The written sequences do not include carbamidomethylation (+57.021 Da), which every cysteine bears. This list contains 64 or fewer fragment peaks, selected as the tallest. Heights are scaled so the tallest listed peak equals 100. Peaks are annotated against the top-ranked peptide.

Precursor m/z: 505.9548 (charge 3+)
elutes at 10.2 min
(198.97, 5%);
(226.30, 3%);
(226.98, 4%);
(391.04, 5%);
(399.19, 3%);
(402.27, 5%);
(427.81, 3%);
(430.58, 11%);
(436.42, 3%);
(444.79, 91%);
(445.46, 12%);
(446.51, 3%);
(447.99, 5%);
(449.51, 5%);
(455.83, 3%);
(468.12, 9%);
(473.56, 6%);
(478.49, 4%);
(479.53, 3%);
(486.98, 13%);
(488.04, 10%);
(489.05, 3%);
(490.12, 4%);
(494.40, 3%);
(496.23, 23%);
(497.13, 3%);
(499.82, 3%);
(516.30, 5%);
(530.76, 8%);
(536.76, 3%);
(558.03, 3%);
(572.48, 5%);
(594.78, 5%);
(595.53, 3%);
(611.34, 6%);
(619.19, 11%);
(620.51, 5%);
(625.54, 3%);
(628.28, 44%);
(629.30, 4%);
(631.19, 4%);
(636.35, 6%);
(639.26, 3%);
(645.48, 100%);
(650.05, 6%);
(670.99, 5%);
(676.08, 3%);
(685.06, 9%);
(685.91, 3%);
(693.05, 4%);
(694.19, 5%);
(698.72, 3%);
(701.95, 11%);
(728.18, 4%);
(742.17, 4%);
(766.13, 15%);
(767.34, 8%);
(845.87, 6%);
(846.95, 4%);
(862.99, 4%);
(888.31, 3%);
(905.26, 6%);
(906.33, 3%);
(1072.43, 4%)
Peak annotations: 402.27 [y4]; 444.79 [y8++]; 530.76 [y10++ +GD]; 594.78 [y11++ +K]; 645.48 [y12++ +T]; 430.58 [y12+++]; 701.95 [y13++ +I]; 628.28 [b6]; 558.03 [b10++]; 650.05 [b12++ +AI]; 496.23 [b5-NH3]; 611.34 [b6-NH3]; 497.13 [b5-NH3 isotope]; 629.30 [b6 isotope]
Rank 1: IITKGDNRSEAIAK
Reliability: 0.99
Modifications: none; Theoretical neutral mass: 1514.8417 Da; Intensity explained: 56%; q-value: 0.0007; Protein match: Biotin carboxylase (C8U37_10971, A0A2T5IKF4); Location: 390-403; Observed mass: 1514.843 Da; Stretches of unproven order: G5-D6, N7-E10, A11-I12, A13-K14

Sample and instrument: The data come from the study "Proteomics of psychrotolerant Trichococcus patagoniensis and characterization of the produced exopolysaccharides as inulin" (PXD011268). Taxon: Trichococcus patagoniensis. Recorded for this sample: strain: DSM 18806T; material: cells; treatment: growth at 30 °C; extract: French press lysate, in-gel tryptic digest; fraction: gel slice b. The protease used was trypsin. The fragmentation method was CID, and the measurements were made on LTQ Orbitrap. Low-resolution MS/MS; allow 0.5 m/z on fragment masses.